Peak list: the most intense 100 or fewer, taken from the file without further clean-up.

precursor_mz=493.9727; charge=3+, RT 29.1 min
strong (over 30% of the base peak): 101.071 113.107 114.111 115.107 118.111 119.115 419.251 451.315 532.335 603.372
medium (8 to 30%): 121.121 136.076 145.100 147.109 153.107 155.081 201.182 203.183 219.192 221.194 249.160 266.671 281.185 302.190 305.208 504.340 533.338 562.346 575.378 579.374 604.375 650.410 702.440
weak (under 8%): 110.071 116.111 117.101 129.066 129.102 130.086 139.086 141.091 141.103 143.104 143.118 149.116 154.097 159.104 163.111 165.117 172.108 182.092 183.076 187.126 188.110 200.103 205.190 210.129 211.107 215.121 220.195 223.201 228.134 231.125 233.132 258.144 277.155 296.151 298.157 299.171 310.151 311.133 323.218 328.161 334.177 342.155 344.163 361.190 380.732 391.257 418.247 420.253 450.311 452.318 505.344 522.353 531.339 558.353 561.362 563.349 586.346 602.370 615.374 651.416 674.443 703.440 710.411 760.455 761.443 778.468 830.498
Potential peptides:
  [iTRAQ8plex]-NLAVQAQK[iTRAQ8plex] (very high, 99%)
Chemical formula: C51[13C]14H114N18[15N]2O18
Monoisotopic mass: 1478.9030 Da
Bonds covered: 7 of 7
Neutral mass: 1478.896 Da
Order not shown by the fragments: none
Peak annotations:
451.315,y1
579.374,y2
650.410,y3
778.468,y4
419.251,b1
532.335,b2
603.372,b3
702.440,b4
830.498,b5
561.362,y2-H2O
562.346,y2-NH3
760.455,y4-H2O
761.443,y4-NH3
586.346,b3-NH3
391.257,a1
504.340,a2
575.378,a3
674.443,a4
172.108,internal-QA-CO
200.103,internal-QA
228.134,internal-VQ
299.171,internal-AVQ
328.161,internal-QAQ
101.071,immonium Q
305.208,intact tag
113.107,tag reporter
114.111,tag reporter
115.107,tag reporter
116.111,tag reporter
117.101,tag reporter
118.111,tag reporter
119.115,tag reporter
121.121,tag reporter
420.253,b1 isotope
452.318,y1 isotope
505.344,a2 isotope
533.338,b2 isotope
563.349,y2-NH3 isotope
604.375,b3 isotope
651.416,y3 isotope
703.440,b4 isotope

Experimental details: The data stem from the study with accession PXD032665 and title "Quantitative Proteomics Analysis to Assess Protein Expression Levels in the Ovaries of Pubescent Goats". Sample: Capra hircus. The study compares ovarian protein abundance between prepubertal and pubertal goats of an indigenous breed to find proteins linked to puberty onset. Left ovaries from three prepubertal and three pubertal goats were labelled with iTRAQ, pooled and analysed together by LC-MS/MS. Sample details: strain: Anhui white goat; material: ovary; itraq mix: prepubertal and pubertal ovaries. Protease used: trypsin. Note that the instrument was Q Exactive HF.